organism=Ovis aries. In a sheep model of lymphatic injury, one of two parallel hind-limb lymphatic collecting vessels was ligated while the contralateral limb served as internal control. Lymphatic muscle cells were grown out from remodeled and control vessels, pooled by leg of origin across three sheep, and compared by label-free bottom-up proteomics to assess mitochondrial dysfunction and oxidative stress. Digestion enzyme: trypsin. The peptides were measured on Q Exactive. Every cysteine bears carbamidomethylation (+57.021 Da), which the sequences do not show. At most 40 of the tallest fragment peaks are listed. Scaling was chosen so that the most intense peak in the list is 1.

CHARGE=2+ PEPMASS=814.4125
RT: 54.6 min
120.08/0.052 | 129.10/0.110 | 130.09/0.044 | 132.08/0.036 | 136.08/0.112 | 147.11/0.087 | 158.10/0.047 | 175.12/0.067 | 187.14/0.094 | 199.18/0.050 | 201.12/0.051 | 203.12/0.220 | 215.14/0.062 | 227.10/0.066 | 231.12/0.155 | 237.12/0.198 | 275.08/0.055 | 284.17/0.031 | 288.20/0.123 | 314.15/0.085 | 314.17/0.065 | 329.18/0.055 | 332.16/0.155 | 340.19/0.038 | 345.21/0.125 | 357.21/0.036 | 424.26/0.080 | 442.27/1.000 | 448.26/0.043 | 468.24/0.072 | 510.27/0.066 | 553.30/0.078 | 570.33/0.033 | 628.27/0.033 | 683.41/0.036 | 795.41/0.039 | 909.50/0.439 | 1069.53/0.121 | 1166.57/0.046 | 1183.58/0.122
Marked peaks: 129.10: y(1)-H2O | 130.09: y(1)-NH3 | 147.11: y(1) | 187.14: int. TL-CO | 201.12: int. VT | 203.12: a(2) | 215.14: int. TL | 227.10: int. PE | 231.12: b(2) | 275.08: int. NC | 314.15: b(3)-H2O | 329.18: int. TLN | 332.16: b(3) | 340.19: int. PEL | 345.21: y(3) | 424.26: y(4)-H2O | 442.27: y(4) | 468.24: int. PELQ | 553.30: y(5)-NH3 | 570.33: y(5) | 683.41: y(6) | 909.50: y(8) | 1069.53: y(9) | 1183.58: y(10)
Top hit: MVTLNCPELQPPTK (confidence 0.99)
Calculated monoisotopic mass: 1626.8109 Da
Precursor error: -0.3 ppm
Explained intensity: 76%
Backbone bonds with an ion: 10 of 13
Precursor neutral mass: 1626.810 Da
Termini: one end was not made by the enzyme
Order taken from the database: M1-V2, P7-E8, P12-T13